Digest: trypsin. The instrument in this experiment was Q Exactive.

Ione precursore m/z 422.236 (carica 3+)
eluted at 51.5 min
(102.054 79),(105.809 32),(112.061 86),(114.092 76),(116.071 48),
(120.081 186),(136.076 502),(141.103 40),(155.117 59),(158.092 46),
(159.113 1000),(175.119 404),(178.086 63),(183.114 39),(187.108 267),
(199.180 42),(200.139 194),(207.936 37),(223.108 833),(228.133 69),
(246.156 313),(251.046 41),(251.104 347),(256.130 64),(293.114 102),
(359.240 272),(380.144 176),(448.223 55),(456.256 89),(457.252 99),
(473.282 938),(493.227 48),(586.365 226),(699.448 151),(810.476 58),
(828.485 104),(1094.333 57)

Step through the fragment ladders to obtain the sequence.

For precursor m/z 422.236 and charge 3+: neutral mass 1263.686 Da.

y fragments, read from the C-terminus, starting with one water and one proton (19.018):
y1 175.119: +156.101 = R
y2 246.156: +71.037 = A
y3 359.240: +113.084 = L/I
y4 473.282: +114.042 = N
y5 586.365: +113.083 = L/I
y6 699.448: +113.083 = L/I
y7 828.485: +129.037 = E
Mass difference, last y ion to MH+: 436.21 = an unresolved gap

So far the sequence reads [436.21 Da]ELLNLAR, with masses in place of the unread parts. L = Leu or Ile.

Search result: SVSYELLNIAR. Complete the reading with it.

436.21 Da is SVSY, whose residues add up to 436.196.
Its calculated mass is 1263.682 Da, and the precursor gives 1263.686.

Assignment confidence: high, 99%
Assigned peaks:
* 102.05 = immonium E
* 136.08 = immonium Y
* 158.09 = y1-NH3
* 159.11 = a2
* 175.12 = y1
* 187.11 = b2
* 200.14 = int LN-CO
* 223.11 = int SY-CO
* 228.13 = int LN
* 246.16 = y2
* 251.10 = int SY
* 256.13 = b3-H2O
* 293.11 = int YE
* 359.24 = y3
* 380.14 = int SYE
* 456.26 = y4-NH3
* 473.28 = y4
* 493.23 = int SYEL
* 586.37 = y5
* 699.45 = y6
* 810.48 = y7-H2O
* 828.49 = y7